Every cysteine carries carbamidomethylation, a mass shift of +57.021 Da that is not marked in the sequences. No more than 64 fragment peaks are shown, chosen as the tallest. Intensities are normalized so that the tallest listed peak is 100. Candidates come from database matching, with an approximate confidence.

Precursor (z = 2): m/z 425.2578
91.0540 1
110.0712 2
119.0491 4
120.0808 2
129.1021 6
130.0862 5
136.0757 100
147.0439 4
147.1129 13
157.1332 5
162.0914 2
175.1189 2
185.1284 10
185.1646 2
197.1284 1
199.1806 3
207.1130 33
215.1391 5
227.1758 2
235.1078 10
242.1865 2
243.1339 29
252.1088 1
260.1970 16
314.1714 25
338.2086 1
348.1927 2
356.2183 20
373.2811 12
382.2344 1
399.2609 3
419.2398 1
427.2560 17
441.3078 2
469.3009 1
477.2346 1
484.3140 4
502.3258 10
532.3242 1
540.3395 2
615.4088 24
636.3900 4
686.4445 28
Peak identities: 147.11 (y1 +K); 260.20 (y2 +I); 373.28 (y3 +L); 502.33 (y4 +E); 615.41 (y5 +L); 686.44 (y6 +A); 235.11 (b2 +YA); 348.19 (b3 +L); 477.23 (b4 +E); 129.10 (y1-H2O); 130.09 (y1-NH3); 242.19 (y2-H2O); 484.31 (y4-H2O); 207.11 (a2); 157.13 (int. AL-CO); 185.13 (int. AL); 199.18 (int. LI-CO); 215.14 (int. LE-CO); 227.18 (int. LI); 243.13 (int. LE); 314.17 (int. ALE); 338.21 (int. LEL-H2O); 356.22 (int. LEL); 427.26 (int. ALEL); 469.30 (int. LELI); 136.08 (Imm-Y)
What it could be:
  YALELIK, 99%
Molecular formula: C41H68N8O11
Theoretical neutral mass: 848.5008 Da
Mass error: +0.3 ppm
Intensity explained: 92%
Observed mass: 848.501 Da
Order taken from the database: none

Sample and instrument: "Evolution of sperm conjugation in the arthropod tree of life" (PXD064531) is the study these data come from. Conditions of this sample: organism: Cuerna striata; material: spermatostyles (pooled from several males); extract: SDS-PAGE gel slice, in-gel tryptic digest; fraction: gel slice 3. Protein cleavage by trypsin. Acquisition was done on Orbitrap Fusion Lumos.